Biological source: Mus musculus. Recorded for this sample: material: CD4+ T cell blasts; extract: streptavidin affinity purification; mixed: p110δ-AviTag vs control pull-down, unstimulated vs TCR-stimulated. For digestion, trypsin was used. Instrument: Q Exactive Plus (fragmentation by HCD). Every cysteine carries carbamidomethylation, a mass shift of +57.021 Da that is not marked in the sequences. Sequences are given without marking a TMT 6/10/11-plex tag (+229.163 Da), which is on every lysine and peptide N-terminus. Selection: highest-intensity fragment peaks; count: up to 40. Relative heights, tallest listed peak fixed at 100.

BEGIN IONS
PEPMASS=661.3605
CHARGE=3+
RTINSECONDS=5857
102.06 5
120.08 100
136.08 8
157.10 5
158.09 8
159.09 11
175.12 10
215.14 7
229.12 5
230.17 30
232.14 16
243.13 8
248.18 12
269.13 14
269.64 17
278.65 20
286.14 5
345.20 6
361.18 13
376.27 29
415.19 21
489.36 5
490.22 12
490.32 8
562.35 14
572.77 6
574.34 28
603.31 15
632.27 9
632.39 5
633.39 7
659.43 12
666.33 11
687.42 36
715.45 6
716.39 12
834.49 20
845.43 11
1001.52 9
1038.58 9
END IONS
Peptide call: TVSGIFFGVELLEEGR [0.99]
Mods: only the fixed ones
Chemical formula: C88[13C]4H145N20[15N]O27
Cleavages seen: 12 of 15
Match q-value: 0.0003
Species: Mus musculus
Neutral mass: 1981.060 Da
Assigned peaks: 175.12 is y1 | 232.14 is y2 | 361.18 is y3 | 490.22 is y4 | 603.31 is y5 | 716.39 is y6 | 845.43 is y7 | 1001.52 is y9 | 574.34 is b4 | 687.42 is b5 | 834.49 is b6 | 1038.58 is b8 | 158.09 is y1-NH3 | 659.43 is a5 | 157.10 is GV internal | 215.14 is EL-CO internal | 229.12 is VE internal | 243.13 is EL internal | 286.14 is GVE internal | 102.06 is immonium E | 120.08 is immonium F | 230.17 is whole tag